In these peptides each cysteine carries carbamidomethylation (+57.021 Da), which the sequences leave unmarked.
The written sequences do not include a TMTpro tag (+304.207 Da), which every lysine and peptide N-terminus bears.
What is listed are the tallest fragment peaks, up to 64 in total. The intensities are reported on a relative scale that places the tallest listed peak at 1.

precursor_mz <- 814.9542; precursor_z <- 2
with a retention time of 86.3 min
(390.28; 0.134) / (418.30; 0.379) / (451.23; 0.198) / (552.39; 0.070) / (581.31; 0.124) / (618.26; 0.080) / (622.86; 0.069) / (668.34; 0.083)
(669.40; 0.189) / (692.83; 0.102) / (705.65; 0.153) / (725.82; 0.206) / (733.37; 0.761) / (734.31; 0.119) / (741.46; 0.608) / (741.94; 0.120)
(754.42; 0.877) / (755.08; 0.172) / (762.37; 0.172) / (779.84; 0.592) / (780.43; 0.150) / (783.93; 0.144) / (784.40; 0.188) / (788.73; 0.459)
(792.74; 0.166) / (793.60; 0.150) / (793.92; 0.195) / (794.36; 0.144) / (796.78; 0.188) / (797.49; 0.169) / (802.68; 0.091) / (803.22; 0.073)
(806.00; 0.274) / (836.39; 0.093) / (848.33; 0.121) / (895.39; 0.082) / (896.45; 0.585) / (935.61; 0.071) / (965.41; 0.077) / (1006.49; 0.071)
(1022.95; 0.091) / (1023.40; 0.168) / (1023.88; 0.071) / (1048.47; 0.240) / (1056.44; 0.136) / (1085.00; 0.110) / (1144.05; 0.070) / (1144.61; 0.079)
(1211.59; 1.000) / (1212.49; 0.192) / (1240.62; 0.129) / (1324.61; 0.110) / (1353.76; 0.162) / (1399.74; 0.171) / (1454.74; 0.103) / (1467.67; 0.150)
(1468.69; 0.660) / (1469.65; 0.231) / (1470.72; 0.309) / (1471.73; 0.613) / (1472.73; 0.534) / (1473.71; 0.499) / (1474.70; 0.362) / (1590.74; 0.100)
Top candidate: IYSLDCLALTR
Probability correct: 99%
Other possibilities: none
Calculated mass: 1627.8928 Da
Mass error: +0.6 ppm
Matched intensity: 30%
Cleavages seen: 9 of 10
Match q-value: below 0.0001
Species: Streptomyces formicae
Precursor neutral mass: 1627.894 Da
Residues whose order the peaks leave open: L7-A8
What each peak is: 733.37 [y6], 848.33 [y7], 1048.47 [y9], 1211.59 [y10], 418.30 [b1], 581.31 [b2], 668.34 [b3], 896.45 [b5], 1056.44 [b6], 1240.62 [b8], 1353.76 [b9], 1454.74 [b10], 390.28 [a1], 806.00 [prec-H2O(2+)], 734.31 [y6 M+1], 1212.49 [y10 M+1]

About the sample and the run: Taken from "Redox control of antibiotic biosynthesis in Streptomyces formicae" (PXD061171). The material is from Streptomyces formicae. The sample: material: whole-cell biomass; medium: SFM agar; time: 5 days growth. The protease here was trypsin. The measurements used Orbitrap Eclipse as the mass spectrometer and CID for fragmentation. MS2 resolution: low (0.5 m/z tolerance).